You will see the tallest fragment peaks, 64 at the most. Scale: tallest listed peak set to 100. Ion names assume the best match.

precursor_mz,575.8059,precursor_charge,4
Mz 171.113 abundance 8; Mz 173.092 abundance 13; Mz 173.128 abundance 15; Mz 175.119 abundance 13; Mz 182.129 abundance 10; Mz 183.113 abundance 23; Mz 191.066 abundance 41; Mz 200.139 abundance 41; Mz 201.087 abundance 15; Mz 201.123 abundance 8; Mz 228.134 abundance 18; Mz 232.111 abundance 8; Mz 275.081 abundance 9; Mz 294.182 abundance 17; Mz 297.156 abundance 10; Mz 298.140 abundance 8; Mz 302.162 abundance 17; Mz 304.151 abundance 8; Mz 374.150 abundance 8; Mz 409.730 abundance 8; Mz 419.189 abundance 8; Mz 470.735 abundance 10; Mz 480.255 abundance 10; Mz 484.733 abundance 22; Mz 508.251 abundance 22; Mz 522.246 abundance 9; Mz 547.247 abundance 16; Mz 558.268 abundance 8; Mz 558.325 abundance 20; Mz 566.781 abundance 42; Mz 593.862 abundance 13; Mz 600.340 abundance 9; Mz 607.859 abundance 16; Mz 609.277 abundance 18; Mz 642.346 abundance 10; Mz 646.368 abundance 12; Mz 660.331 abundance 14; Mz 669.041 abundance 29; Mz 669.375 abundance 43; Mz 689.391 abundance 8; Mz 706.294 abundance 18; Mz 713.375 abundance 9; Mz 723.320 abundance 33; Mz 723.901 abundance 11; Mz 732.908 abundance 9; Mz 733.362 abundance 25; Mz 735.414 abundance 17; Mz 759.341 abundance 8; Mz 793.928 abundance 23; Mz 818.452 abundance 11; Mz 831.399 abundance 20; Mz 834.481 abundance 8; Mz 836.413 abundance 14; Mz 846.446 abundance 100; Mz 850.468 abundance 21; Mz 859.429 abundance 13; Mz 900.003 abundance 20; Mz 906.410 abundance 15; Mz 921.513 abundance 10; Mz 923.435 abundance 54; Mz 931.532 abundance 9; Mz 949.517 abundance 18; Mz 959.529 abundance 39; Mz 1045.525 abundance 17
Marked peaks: {"175.119": "y1", "419.189": "y3", "547.247": "y4", "660.331": "y5", "859.429": "y7", "1045.525": "y9", "793.928": "y14^2", "850.468": "y15^2", "900.003": "y16^2", "600.340": "y16^3"}
Proposed peptide: GANC(cam)VVLGVEKKSVAQLQEDR
Conf.: high, 90%
PTMs: carbamidomethylation on C4 | Formula: C96H166N30O33S | Calculated mass: 2299.1954 Da | Explained intensity: 13% | Backbone bonds with an ion: 9 of 20 | Order not fixed by the main ion series: G1-V5, G8-K12, S13-V14, A15-Q16, E19-D20

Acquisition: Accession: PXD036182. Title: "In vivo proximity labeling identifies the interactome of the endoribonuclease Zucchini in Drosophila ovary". Biological source: Drosophila melanogaster. Sample conditions: material: ovary; genotype: transgenic Zucchini-TurboID; treatment: bait: Zucchini-TurboID; extract: streptavidin-enriched biotinylated peptides. Proteolysis: trypsin. Acquisition details: instrument Orbitrap Eclipse, fragmentation HCD.